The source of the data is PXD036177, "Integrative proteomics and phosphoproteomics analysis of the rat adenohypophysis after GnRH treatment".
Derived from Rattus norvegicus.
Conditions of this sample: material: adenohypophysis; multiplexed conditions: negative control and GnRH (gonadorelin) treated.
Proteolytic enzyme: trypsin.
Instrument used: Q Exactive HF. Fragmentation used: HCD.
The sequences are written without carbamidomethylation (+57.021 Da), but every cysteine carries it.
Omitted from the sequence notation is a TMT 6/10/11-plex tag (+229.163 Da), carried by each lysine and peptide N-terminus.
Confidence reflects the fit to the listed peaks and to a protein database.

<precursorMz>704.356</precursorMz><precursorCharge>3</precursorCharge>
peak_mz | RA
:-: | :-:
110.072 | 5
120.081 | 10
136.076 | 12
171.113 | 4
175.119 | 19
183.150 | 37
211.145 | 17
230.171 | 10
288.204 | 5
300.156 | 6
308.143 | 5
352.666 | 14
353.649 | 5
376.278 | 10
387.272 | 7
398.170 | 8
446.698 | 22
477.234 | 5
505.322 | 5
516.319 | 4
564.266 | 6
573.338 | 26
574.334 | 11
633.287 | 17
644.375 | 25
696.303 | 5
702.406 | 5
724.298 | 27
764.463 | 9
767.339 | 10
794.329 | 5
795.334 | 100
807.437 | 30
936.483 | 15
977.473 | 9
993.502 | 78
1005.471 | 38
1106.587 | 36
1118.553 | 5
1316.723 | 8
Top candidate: CSSCAPIIGEYAGEVLR (prob. 0.99)
Modified residues: only the fixed ones
Calculated mass: 2110.0390 Da
Backbone bonds with an ion: 14 of 16
Order not fixed by the main ion series: C1-S2, P6-I7
Identified fragments: {"795.33": "b5", "993.50": "y9", "1005.47": "b7", "183.15": "internal PI-CO", "1106.59": "y10", "807.44": "y7", "724.30": "b4", "573.34": "y5", "644.38": "y6", "175.12": "y1", "211.15": "internal PI", "936.48": "y8", "136.08": "imm Y", "230.17": "tag ion", "767.34": "a5", "977.47": "a7", "1316.72": "y12", "387.27": "y3", "300.16": "internal IGE", "564.27": "b3", "288.20": "y2", "696.30": "a4", "477.23": "b2", "1118.55": "b8", "171.11": "internal IG", "516.32": "y4"}